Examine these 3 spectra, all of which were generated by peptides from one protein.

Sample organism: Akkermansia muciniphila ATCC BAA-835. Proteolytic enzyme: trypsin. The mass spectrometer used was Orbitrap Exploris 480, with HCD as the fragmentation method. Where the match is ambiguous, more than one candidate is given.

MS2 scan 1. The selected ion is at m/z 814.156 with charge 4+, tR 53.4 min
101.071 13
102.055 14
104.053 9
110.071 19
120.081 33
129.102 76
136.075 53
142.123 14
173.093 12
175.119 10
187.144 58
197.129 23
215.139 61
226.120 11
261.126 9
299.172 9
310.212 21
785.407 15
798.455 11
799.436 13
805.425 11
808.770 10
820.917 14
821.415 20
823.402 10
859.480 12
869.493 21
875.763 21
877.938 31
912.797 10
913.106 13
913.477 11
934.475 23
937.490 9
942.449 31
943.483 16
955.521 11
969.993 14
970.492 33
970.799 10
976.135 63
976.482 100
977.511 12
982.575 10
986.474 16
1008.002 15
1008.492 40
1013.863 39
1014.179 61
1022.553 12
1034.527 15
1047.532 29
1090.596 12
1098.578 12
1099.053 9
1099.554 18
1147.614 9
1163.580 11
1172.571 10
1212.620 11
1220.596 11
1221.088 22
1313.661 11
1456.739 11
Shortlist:
* ITITAEGKDEQEALNALEDLIYRKFEED [very strong]
Fragment ions: 101.071 = immonium Q, 102.055 = immonium E, 120.081 = immonium F, 136.075 = immonium Y, 173.093 = TA internal, 187.144 = a2+, 197.129 = b2-H2O+, 215.139 = b2+, 299.172 = ALN internal, 310.212 = b3-H2O+, 785.407 = y12++, 820.917 = y13++, 821.415 = y13++ isotope, 823.402 = y6+, 875.763 = y22+++, 877.938 = y14++, 934.475 = y15++, 942.449 = y24+++, 969.993 = y16++, 970.492 = y16++ isotope, 976.135 = y25+++, 986.474 = y7+, 1034.527 = y17++, 1047.532 = y27+++, 1099.554 = y8+, 1212.620 = y9+, 1220.596 = y20++, 1221.088 = y20++ isotope

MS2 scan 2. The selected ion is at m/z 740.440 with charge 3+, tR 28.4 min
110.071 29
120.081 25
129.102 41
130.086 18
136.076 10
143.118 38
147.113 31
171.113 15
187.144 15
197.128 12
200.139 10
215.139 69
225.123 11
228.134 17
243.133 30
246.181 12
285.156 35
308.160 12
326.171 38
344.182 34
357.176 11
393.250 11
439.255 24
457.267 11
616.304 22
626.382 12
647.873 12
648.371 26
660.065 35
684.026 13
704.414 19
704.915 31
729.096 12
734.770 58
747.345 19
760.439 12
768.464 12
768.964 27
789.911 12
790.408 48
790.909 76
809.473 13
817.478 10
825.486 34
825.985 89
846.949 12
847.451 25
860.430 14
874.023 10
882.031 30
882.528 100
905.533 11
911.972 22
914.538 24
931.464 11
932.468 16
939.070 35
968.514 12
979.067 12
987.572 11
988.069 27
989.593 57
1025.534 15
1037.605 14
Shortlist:
* ELTIINKLGIHARPAAQFVK [very strong]
Fragment ions: 110.071 = immonium H, 120.081 = immonium F, 129.102 = y1-H2O+, 130.086 = y1-NH3+, 147.113 = y1+, 197.128 = y3++, 215.139 = a2+, 225.123 = b2-H2O+, 243.133 = b2+, 246.181 = y2+, 326.171 = b3-H2O+, 344.182 = b3+, 393.250 = y3+, 439.255 = b4-H2O+, 457.267 = b4+, 647.873 = y12++, 704.414 = y13++, 704.915 = y13++ isotope, 734.770 = precursor-NH3+++, 760.439 = y7+, 768.464 = y14++, 825.486 = y15++, 882.031 = y16++, 987.572 = y9+

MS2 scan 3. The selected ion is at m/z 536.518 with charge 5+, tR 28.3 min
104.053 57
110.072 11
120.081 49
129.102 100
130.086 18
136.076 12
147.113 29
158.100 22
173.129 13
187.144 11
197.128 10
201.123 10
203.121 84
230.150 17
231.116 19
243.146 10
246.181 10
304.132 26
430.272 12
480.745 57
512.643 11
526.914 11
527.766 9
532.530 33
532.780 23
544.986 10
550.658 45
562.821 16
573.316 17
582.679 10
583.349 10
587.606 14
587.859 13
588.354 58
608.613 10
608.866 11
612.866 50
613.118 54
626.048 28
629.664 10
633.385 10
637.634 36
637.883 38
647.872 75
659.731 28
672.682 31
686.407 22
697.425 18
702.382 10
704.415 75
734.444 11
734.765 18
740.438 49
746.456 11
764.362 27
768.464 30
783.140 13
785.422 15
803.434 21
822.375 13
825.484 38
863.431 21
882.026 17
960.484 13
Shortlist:
* MVTKELTIINKLGIHARPAAQFVK [very strong]
Fragment ions: 104.053 = immonium M, 110.072 = immonium H, 120.081 = immonium F, 129.102 = y1-H2O+, 130.086 = y1-NH3+, 147.113 = y1+, 173.129 = VT-CO internal, 197.128 = y3++, 201.123 = VT internal, 203.121 = a2+, 230.150 = TK internal, 231.116 = b2+, 243.146 = NK internal, 246.181 = y2+, 512.643 = y14+++, 550.658 = y15+++, 562.821 = y10++, 626.048 = y17+++, 647.872 = y12++, 659.731 = y18+++, 697.425 = y19+++, 702.382 = b6+, 704.415 = y13++, 740.438 = y20+++, 768.464 = y14++, 783.140 = y21+++, 785.422 = b7-H2O+, 803.434 = b7+, 825.484 = y15++

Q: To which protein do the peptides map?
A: Phosphotransferase system, phosphocarrier protein HPr (Amuc_1757, B2UML9).

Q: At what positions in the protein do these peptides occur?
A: MVTKELTIINKLGIHARPAAQFVK (1-24), ELTIINKLGIHARPAAQFVK (5-24), ITITAEGKDEQEALNALEDLIYRKFEED (61-88).

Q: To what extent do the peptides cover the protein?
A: They cover 59% of the protein, 52 of its 88 residues.